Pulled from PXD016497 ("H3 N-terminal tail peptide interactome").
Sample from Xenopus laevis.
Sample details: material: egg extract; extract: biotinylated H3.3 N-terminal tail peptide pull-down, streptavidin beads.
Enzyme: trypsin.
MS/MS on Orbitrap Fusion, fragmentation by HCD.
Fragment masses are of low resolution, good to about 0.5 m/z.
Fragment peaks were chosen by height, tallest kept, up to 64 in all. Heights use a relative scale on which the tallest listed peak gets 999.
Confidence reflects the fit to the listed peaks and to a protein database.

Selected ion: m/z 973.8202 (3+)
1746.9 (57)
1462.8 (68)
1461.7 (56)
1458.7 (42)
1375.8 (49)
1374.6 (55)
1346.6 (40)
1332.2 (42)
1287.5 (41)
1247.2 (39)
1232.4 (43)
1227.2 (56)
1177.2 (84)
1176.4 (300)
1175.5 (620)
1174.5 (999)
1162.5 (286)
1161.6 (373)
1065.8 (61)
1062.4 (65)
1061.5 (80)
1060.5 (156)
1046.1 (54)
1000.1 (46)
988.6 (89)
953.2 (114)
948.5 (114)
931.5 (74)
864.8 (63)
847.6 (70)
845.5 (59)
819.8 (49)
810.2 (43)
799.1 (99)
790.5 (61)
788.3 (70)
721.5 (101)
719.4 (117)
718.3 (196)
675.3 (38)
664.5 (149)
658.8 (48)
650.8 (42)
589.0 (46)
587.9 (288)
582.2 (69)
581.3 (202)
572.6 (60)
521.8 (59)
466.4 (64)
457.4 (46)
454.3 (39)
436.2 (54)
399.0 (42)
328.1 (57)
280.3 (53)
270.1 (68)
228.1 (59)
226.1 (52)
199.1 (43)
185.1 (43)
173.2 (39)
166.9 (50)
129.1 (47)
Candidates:
  RN(+0.98)SQTSLGSQTPSLSSLPETEPLTTMR (50%)
  RNSQ(+0.98)TSLGSQTPSLSSLPETEPLTTMR (40%)
Too few site-determining ions to place the modification firmly.
Precursor neutral mass: 2918.439 Da
Labelled peaks (first sequence):
- 129.1: a1
- 581.3: b11 2+
- 587.9: y10 2+
- 664.5: b13-H2O 2+
- 675.3: b6
- 718.3: y6
- 719.4: y6 isotope
- 788.3: b7
- 845.5: b8
- 847.6: y7
- 931.5: y8-NH3
- 948.5: y8
- 1060.5: b10
- 1061.5: b10 isotope
- 1161.6: b11
- 1162.5: b11 isotope
- 1174.5: y10
- 1175.5: y10 isotope
- 1287.5: y11
- 1374.6: y12
- 1375.8: y12 isotope
- 1458.7: b14
- 1461.7: y13